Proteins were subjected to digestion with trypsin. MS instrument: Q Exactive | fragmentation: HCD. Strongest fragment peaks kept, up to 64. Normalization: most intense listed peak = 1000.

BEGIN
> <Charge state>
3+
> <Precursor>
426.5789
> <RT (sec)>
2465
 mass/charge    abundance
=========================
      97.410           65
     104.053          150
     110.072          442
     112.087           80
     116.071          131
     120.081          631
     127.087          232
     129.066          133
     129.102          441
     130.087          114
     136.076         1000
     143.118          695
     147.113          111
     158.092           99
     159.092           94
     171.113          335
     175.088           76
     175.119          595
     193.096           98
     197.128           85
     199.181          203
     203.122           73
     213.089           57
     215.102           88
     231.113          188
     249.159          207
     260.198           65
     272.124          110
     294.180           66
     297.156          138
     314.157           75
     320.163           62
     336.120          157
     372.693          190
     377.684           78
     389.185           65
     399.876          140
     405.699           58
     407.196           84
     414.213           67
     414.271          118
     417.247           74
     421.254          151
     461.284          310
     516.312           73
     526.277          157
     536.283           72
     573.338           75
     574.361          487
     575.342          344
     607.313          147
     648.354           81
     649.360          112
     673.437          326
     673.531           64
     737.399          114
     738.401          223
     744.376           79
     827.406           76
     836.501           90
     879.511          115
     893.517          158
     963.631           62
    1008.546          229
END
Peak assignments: [(112.087, "imm. R-NH3"), (136.076, "imm. Y"), (143.118, "a(2)+"), (158.092, "y(1)-NH3+"), (171.113, "b(2)+"), (175.119, "y(1)+"), (272.124, "VDG internal"), (320.163, "GYV internal"), (336.120, "DGY internal"), (461.284, "y(4)+"), (673.437, "y(6)+"), (836.501, "y(7)+"), (893.517, "y(8)+"), (1008.546, "y(9)+")]
Match: VAVDGYVITGKR
Match probability: 0.99
PTMs: none; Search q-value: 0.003; Observed mass: 1276.715 Da; Order not shown by the fragments: V1-A2, V7-I8, T9-K11